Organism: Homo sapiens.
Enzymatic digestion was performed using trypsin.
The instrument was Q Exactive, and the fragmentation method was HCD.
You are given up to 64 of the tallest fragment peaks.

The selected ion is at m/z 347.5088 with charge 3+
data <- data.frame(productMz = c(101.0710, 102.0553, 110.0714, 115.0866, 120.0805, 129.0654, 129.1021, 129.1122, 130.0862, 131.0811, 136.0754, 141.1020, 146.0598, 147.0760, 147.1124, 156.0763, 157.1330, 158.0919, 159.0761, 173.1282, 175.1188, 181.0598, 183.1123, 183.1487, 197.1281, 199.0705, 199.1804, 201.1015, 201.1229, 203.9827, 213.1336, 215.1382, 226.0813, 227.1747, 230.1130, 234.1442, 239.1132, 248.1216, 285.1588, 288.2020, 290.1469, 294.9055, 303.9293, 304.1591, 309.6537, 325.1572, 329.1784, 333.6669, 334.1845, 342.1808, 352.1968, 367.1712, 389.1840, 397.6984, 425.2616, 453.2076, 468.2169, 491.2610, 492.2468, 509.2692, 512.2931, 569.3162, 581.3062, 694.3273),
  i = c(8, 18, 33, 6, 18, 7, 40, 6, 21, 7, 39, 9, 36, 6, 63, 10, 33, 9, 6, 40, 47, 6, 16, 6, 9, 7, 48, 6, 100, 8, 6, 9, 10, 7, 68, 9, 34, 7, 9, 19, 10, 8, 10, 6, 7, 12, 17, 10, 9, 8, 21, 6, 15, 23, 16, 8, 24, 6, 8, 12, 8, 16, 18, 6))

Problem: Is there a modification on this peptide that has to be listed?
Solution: No.

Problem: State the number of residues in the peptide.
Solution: Peptide length = 9 residues.

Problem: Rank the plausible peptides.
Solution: DLENGSHIR
Probability: 99%

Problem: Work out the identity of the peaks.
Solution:
  102.0553 immonium E
  110.0714 immonium H
  129.1122 immonium R
  158.0919 y1-NH3
  175.1188 y1
  201.1229 a2
  213.1336 y3²⁺
  285.1588 y5²⁺
  288.2020 y2
  333.6669 y6-NH3²⁺
  342.1808 y6²⁺
  397.6984 y7-H2O²⁺
  425.2616 y3
  512.2931 y4
  569.3162 y5